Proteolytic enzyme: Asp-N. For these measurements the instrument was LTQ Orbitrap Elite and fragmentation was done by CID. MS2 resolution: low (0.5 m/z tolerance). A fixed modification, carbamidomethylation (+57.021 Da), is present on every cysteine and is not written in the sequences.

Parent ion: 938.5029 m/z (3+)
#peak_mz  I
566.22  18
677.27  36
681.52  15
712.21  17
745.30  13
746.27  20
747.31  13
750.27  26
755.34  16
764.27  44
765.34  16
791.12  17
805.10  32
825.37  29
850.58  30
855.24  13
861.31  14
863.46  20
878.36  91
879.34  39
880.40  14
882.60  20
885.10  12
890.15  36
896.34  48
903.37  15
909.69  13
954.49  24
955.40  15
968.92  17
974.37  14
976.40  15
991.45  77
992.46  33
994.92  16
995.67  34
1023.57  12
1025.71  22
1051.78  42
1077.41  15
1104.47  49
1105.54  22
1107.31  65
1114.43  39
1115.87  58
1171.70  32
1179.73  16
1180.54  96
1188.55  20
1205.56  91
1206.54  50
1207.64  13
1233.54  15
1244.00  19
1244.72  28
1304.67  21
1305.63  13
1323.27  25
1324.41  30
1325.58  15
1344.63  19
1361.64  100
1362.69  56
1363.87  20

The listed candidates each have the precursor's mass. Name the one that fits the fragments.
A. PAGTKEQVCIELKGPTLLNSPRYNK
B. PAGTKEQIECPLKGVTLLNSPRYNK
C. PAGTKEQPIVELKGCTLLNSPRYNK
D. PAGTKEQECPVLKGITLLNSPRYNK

B

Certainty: 0.99
Ions assigned: 677.27 = y5, 764.27 = y6, 878.36 = y7, 991.45 = y8, 1104.47 = y9, 1205.56 = y10, 1304.67 = y11, 1361.64 = y12, 681.52 = y12 2+, 745.30 = y13 2+, 850.58 = y15 2+, 994.92 = y17 2+, 1051.78 = y18 2+, 1115.87 = y19 2+, 1180.54 = y20 2+, 1244.00 = y21 2+, 1323.27 = y23 2+, 712.21 = b7, 825.37 = b8, 954.49 = b9, 1114.43 = b10, 755.34 = b14 2+, 805.10 = b15 2+, 968.92 = b18 2+, 1025.71 = b19 2+, 861.31 = y7-NH3, 974.37 = y8-NH3, 1188.55 = y10-NH3, 1344.63 = y12-NH3, 566.22 = b6-H2O, 746.27 = y6-H2O or b14-H2O 2+, 765.34 = y6 iso1, 879.34 = y7 iso1, 955.40 = b9 iso1, 992.46 = y8 iso1, 1105.54 = y9 iso1, 1206.54 = y10 iso1, 1305.63 = y11 iso1, 1362.69 = y12 iso1